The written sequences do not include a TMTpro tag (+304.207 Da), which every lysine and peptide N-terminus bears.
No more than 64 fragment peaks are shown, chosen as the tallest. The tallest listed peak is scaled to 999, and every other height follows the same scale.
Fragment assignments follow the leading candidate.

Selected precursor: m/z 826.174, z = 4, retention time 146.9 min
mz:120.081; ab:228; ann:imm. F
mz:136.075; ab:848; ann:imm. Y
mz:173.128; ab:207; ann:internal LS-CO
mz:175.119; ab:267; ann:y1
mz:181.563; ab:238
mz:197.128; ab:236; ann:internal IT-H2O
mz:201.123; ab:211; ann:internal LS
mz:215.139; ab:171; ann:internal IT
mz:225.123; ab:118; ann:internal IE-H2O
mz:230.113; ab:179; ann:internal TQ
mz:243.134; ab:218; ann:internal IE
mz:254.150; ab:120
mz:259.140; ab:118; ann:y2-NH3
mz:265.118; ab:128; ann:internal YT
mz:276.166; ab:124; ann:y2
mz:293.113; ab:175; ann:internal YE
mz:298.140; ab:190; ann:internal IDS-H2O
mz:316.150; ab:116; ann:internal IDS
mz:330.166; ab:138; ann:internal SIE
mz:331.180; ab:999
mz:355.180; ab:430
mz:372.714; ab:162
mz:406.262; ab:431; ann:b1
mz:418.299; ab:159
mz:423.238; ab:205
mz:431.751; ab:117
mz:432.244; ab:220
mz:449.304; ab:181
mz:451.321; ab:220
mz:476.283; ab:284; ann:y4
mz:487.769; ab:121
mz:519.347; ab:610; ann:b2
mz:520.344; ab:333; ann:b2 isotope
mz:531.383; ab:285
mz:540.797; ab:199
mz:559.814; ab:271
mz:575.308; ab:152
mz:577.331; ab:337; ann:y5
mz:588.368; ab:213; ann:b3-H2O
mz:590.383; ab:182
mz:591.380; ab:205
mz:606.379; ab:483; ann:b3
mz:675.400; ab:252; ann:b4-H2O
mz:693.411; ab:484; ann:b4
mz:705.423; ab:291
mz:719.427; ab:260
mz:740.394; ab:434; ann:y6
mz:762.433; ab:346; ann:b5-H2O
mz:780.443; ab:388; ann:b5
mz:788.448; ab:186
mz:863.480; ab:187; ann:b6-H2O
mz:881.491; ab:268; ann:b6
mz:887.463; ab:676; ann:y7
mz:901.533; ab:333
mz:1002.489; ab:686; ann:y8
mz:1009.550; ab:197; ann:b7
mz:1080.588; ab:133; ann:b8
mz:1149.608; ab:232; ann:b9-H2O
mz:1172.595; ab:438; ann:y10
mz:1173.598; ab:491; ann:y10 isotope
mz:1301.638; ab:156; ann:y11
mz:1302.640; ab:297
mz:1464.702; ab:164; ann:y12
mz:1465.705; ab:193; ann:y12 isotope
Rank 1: TLSSSTQASIEIDSLYEGIDFYTSITR
Match confidence: confident
Could also be: none in contention
Modified residues: only the fixed ones
Explained intensity: 67%
Bond coverage: 18 of 26
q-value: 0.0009
Protein: Heat shock cognate 71 kDa protein (HSPA8, P11142)
Species: Homo sapiens
Measured neutral mass: 3300.667 Da
Residues whose order the peaks leave open: S9-L15, G18-I19, S24-I25

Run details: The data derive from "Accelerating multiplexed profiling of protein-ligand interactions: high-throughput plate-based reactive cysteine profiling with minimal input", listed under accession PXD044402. Sample: Homo sapiens. The sample: strain: HEK293T; material: cell lysate; extract: DBIA-labelled cysteine peptides, streptavidin enrichment. The digesting enzyme was trypsin. The spectra come from Orbitrap Eclipse, and fragmentation was by HCD.